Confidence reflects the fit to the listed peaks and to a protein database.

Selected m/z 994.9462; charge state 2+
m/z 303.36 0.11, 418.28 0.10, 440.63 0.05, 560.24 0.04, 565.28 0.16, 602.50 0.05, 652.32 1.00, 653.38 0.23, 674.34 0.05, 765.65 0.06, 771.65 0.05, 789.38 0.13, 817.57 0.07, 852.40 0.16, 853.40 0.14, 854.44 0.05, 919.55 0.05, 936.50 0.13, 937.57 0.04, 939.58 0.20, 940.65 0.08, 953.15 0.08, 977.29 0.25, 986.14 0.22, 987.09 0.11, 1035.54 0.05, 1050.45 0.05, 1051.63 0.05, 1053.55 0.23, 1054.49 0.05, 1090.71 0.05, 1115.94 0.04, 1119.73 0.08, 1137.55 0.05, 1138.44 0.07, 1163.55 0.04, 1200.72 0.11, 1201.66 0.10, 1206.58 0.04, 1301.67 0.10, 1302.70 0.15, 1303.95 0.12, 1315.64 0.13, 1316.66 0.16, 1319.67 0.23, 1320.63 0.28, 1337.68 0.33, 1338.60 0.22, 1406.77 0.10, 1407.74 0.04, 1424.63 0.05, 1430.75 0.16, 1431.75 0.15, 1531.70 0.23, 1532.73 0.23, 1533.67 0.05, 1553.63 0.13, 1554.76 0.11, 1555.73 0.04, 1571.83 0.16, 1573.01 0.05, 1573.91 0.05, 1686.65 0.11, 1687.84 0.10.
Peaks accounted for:
y(2) +QR 303.36
y(3) +D 418.28
y(4) +F 565.28
y(5) +S 652.32
y(7) +SI 852.40
y(8) +S 939.58
y(9) +N 1053.55
y(10) +F 1200.72
y(11) +D 1315.64
y(12) +D 1430.75
y(13) +T 1531.70
b(7) 674.34
b(8) +D 789.38
b(9) +F 936.50
b(10) +N 1050.45
b(11) +S 1137.55
b(13) +SI 1337.68
b(14) +S 1424.63
b(15) +F 1571.83
b(16) +D 1686.65
y(9)-H2O 1035.54
b(12)-H2O 1206.58
b(13)-H2O 1319.67
b(13)-NH3 1320.63
b(15)-H2O 1553.63
prec-H2O^2+ 986.14
y(5) M+1 653.38
b(9) M+1 937.57
y(8) M+1 940.65
y(9) M+1 1054.49
y(10) M+1 1201.66
b(13) M+1 1338.60
y(12) M+1 1431.75
y(13) M+1 1532.73
b(15) M+1 1573.01
b(16) M+1 1687.84
Peptide: GTDALTDDFNSSISFDQR
Posterior probability: 99%
PTMs: none
Monoisotopic mass: 1987.8759 Da
Precursor error: +1.0 ppm
Intensity explained: 72%
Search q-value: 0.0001
Order not fixed by the main ion series: G1-L5, S12-I13, Q17-R18

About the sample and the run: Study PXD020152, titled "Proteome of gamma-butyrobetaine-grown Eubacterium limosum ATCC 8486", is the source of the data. The material is from Eubacterium limosum. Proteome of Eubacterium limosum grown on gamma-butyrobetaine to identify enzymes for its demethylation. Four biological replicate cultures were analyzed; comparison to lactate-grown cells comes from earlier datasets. Sample details: strain: ATCC 8486; genome: CP019962.1; material: cells; treatment: gamma-butyrobetaine as growth substrate; dose: 50 mM; medium: defined anaerobic low salt medium. Digestion was done with trypsin. Instrument of acquisition: Orbitrap Fusion. Expect fragment mass errors of up to 0.5 m/z.